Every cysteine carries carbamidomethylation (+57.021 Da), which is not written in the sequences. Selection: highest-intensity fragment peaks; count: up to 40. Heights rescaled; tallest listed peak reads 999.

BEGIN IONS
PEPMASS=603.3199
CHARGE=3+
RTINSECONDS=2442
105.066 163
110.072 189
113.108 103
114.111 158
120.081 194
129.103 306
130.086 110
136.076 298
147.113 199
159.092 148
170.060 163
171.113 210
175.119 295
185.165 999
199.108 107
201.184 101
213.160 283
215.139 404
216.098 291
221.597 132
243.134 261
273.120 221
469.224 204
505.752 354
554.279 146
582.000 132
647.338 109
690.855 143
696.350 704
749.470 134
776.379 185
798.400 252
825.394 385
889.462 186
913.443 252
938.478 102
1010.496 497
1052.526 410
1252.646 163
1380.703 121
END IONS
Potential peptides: {"LVSQGASIYIENKEEK": "99%"}
PTMs: none
Chemical formula: C79H130N20O28
Calculated monoisotopic mass: 1806.9363 Da
Explained intensity: 44%
Cleavages seen: 8 of 15
Organism: Homo sapiens
Order not shown by the fragments: L1-V2, S3-Q4, G5-A6, S7-I8, N12-E15
Fragment annotation: a2 185.17; y8 1052.53; y1-H2O 129.10; immonium Y 136.08; GAS internal 216.10; b2 213.16; y14++ 798.40; SQG internal 273.12; y1 147.11; y7 889.46; y6 776.38; y10 1252.65; y12++ 690.86; y12 1380.70; y1-NH3 130.09; y5 647.34

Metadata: Biological source: Homo sapiens. The sample: material: kidney tissue; method: LC-MS/MS, Q Exactive HF. The fragmentation method was HCD.